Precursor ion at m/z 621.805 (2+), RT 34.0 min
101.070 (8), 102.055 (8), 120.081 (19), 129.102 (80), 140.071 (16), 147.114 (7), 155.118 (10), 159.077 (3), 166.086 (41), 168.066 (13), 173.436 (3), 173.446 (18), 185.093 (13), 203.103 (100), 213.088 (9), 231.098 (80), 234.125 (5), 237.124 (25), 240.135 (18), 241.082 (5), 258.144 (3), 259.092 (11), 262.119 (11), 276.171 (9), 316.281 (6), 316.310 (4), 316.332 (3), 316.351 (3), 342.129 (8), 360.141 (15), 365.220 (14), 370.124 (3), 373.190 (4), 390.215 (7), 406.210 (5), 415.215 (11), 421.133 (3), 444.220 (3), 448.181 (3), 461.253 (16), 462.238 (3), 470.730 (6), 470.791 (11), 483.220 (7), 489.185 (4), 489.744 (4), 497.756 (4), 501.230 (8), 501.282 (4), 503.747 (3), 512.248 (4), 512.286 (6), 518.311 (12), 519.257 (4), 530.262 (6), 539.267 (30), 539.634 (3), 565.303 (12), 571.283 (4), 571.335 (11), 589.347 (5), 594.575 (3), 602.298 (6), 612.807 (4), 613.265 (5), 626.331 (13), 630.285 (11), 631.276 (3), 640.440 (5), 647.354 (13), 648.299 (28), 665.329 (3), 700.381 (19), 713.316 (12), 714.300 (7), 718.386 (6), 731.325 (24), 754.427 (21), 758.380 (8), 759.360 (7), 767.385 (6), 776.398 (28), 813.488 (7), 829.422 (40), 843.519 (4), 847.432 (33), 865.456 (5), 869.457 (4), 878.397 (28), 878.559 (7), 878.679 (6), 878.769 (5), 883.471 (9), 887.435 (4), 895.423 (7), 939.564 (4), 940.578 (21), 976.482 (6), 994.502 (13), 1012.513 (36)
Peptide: TEEEKNFKAF
Estimated probability: 0.99
Modified residues: none
Intensity explained: 53%
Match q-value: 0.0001
From protein: Large ribosomal subunit protein eL13 (RPL13, P26373)
Neutral mass: 1241.595 Da
Fragment matches: 102.055 is imm E, 120.081 is imm F, 166.086 is y1+, 203.103 is a2+, 213.088 is b2-H2O+, 231.098 is b2+, 234.125 is int NF-CO, 237.124 is y2+, 240.135 is int EK-H2O, 241.082 is int EE-H2O, 258.144 is int EK, 259.092 is int EE, 262.119 is int NF, 276.171 is int FK, 342.129 is b3-H2O+, 360.141 is b3+, 365.220 is y3+, 390.215 is int KNF, 461.253 is int NFKA, 489.185 is b4+, 497.756 is y8-H2O++, 501.230 is int EEKN, 503.747 is b8++, 512.286 is y4+, 518.311 is int KNFK, 519.257 is int EKNF, 530.262 is b9-H2O++, 539.267 is b9++, 571.283 is y9++, 612.807 is precursor-H2O++, 626.331 is y5+, 713.316 is b6-H2O+, 714.300 is b6-NH3+, 731.325 is b6+, 754.427 is y6+, 865.456 is y7-H2O+, 878.397 is b7+, 883.471 is y7+, 994.502 is y8-H2O+, 1012.513 is y8+

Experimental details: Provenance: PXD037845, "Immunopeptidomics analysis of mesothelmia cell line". The sample derives from Homo sapiens. The analysis was done without digesting the sample with a protease. MS/MS acquired on Orbitrap Fusion.